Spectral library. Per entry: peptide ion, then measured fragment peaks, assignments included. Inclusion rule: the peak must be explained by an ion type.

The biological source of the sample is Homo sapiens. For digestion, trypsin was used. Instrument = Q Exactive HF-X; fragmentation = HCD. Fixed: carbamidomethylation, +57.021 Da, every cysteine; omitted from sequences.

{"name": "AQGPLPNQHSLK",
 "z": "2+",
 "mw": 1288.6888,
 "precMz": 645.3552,
 "mz_values": [110.0722, 129.1029, 130.0871, 147.1134, 183.0772, 200.1037, 240.0986, 257.1262, 260.1971, 268.1661, 347.2321, 412.2282, 484.2972, 545.8090, 564.2602, 677.3425, 823.4459, 936.5328, 1033.5880, 1090.6056],
 "intensity_values": [127, 759, 427, 877, 293, 328, 100, 152, 112, 143, 102, 277, 96, 199, 87, 97, 999, 87, 131, 400],
 "ion": ["imm(H)", "y1-H2O+", "y1-NH3+", "y1+", "b2-NH3+", "b2+", "b3-NH3+", "b3+", "y2+", "int GPL", "y3+", "y7++", "y4+", "y10++", "int PNQHS", "int PNQHSL", "y7+", "y8+", "y9+", "y10+"]}
Certainty: 99%

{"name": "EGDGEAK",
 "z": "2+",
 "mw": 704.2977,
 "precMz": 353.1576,
 "mz_values": [129.1028, 130.0870, 147.1133, 159.0773, 169.0615, 187.0723, 200.1402, 201.1237, 218.1508, 284.0889, 329.1837, 341.1113, 386.2051, 404.2151, 519.2424],
 "intensity_values": [589, 453, 763, 85, 730, 269, 152, 89, 999, 274, 160, 139, 90, 358, 139],
 "ion": ["y1-H2O+", "y1-NH3+", "y1+", "a2+", "b2-H2O+", "b2+", "y2-H2O+", "y2-NH3+", "y2+", "b3-H2O+", "y3-H2O+", "b4-H2O+", "y4-H2O+", "y4+", "y5+"]}
Certainty: 99%

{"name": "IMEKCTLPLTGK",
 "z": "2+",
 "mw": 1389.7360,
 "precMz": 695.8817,
 "mz_values": [129.1028, 130.0872, 147.1134, 186.1246, 187.1083, 204.1351, 217.1380, 245.1334, 294.1835, 305.1832, 312.1915, 374.1760, 497.3096, 509.2942, 515.3216, 564.8121, 573.8129, 628.4078, 639.3367, 662.3042, 763.3573, 858.4208, 876.4357, 889.4905, 1017.5901, 1146.6182],
 "intensity_values": [999, 198, 417, 223, 77, 691, 507, 276, 64, 529, 69, 92, 77, 96, 951, 79, 72, 183, 157, 87, 87, 83, 131, 335, 150, 127],
 "ion": ["y1-H2O+", "y1-NH3+", "y1+", "y2-H2O+", "y2-NH3+", "y2+", "a2+", "b2+", "int TLP-H2O", "y3+", "int TLP", "b3+", "y5-H2O+", "y9++", "y5+", "y10-H2O++", "y10++", "y6+", "y11++", "b5+", "b6+", "b7-H2O+", "b7+", "y8+", "y9+", "y10+"]}
Certainty: 99%